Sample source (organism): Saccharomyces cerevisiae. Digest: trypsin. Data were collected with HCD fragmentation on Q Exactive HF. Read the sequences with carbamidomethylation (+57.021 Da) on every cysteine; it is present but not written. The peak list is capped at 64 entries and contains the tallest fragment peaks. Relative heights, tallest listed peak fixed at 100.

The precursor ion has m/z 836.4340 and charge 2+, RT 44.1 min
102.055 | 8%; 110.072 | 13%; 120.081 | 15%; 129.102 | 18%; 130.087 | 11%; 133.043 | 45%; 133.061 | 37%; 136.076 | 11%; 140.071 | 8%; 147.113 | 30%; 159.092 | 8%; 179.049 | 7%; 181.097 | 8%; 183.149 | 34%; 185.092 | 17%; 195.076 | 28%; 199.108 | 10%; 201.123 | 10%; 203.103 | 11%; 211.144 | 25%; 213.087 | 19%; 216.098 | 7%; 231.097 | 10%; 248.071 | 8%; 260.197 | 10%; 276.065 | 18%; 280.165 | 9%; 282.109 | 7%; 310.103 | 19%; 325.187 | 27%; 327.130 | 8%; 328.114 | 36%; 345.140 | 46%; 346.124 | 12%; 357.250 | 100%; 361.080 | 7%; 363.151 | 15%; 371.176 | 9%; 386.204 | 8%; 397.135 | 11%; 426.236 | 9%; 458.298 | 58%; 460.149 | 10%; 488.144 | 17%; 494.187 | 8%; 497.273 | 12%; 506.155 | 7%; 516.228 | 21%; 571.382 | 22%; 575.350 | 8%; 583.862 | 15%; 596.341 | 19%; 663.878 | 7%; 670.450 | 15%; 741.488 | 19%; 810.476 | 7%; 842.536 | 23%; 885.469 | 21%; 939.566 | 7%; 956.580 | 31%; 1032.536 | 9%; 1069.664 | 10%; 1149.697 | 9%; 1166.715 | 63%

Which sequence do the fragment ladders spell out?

The precursor's neutral mass is 1670.853 Da, given m/z 836.4340 and charge 2+.

y ladder (C-terminus first), start = water + proton (19.018):
y1 147.113: +128.095 = K
y2 260.197: +113.084 = L/I
y3 357.250: +97.053 = P
y4 458.298: +101.048 = T
y5 571.382: +113.084 = L/I
y6 670.450: +99.068 = V
y7 741.488: +71.038 = A
y8 842.536: +101.048 = T
y9 956.580: +114.044 = N
y10 1069.664: +113.084 = L/I
y11 1166.715: +97.051 = P
End of the y ladder to MH+: 505.15 = a gap, not read here

b ions: N-terminus first, starting mass one proton (1.007):
b2 231.097: +230.090 = possibly E + T, or M + V (order not shown)
b3 346.124: +115.027 = D
b4 506.155: +160.031 = C(+57.02)

These steps get as far as <230.090>DCPLNTAVLTPLK, leaving the gaps open. Leu and Ile weigh the same, so both are written L.

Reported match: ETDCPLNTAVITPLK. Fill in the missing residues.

The gap of 230.090 is ET, calculated 230.090.
Calculated mass 1670.855 Da; observed 1670.853 Da.

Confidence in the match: confident, 99%
Peak identities: 102.055 [a1]; 129.102 [y1-H2O]; 130.087 [y1-NH3]; 133.043 [immonium C(cam)]; 147.113 [y1]; 181.097 [TP-H2O internal]; 183.149 [PL-CO internal]; 199.108 [TP internal]; 203.103 [a2]; 211.144 [PL internal]; 213.087 [b2-H2O]; 216.098 [NT internal]; 231.097 [b2]; 248.071 [DC-CO internal]; 260.197 [y2]; 276.065 [DC internal]; 325.187 [PLN internal]; 328.114 [b3-H2O]; 346.124 [b3]; 357.250 [y3]; 371.176 [CPL internal]; 386.204 [NTAV internal]; 426.236 [PLNT internal]; 458.298 [y4]; 488.144 [b4-H2O]; 497.273 [PLNTA internal]; 506.155 [b4]; 571.382 [y5]; 575.350 [y11-NH3²⁺]; 583.862 [y11²⁺]; 596.341 [PLNTAV internal]; 663.878 [y12²⁺]; 670.450 [y6]; 741.488 [y7]; 842.536 [y8]; 956.580 [y9]; 1069.664 [y10]; 1149.697 [y11-NH3]; 1166.715 [y11]